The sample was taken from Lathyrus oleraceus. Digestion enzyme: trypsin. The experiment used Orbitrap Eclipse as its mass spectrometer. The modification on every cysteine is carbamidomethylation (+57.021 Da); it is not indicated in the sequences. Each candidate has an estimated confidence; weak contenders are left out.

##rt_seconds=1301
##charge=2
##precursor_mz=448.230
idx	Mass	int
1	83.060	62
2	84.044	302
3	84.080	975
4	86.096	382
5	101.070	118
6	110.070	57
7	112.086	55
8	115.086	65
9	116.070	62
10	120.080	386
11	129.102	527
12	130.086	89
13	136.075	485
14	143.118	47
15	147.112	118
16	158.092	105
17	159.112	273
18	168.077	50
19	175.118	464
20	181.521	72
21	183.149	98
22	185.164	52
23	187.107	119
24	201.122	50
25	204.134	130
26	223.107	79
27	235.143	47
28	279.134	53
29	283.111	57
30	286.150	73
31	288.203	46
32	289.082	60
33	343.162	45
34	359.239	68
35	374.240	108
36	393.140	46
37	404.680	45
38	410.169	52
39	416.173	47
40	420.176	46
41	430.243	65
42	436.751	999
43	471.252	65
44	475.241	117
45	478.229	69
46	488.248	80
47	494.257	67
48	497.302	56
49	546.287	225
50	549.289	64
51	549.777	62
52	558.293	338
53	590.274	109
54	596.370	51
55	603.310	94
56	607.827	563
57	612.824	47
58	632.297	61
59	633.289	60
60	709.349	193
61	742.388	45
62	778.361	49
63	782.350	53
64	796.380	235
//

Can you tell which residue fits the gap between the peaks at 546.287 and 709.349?
The residue mass of tyrosine (Y) is 163.063, which matches the gap of 163.062.

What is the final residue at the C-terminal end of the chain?
Lysine, written K.

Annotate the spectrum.
Imm-K-NH3 (84.080), y1-H2O (129.102), Imm-Y (136.075), Imm-L/I (86.096), a2 (159.112), y8 (796.380), y6 (546.287), y7 (709.349), y2 (204.134), b2 (187.107), y1 (147.112), y4 (374.240), y1-NH3 (130.086), y5-H2O (471.252), YGDG internal (393.140), GDGI internal (343.162)

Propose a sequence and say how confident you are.
VSYGDGIGK
Certainty: 0.99

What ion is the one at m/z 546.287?
The peak at m/z 546.287 comes from y6, that is, the last 6 residues (GDGIGK), charge 1+.

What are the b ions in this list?
b2.

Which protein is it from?
Branched-chain-amino-acid aminotransferase (KIW84_025056, A0A9D4YKT3, Pisum sativum), residues 373 to 381.

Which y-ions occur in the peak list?
y1, y2, y4, y6, y7 and y8.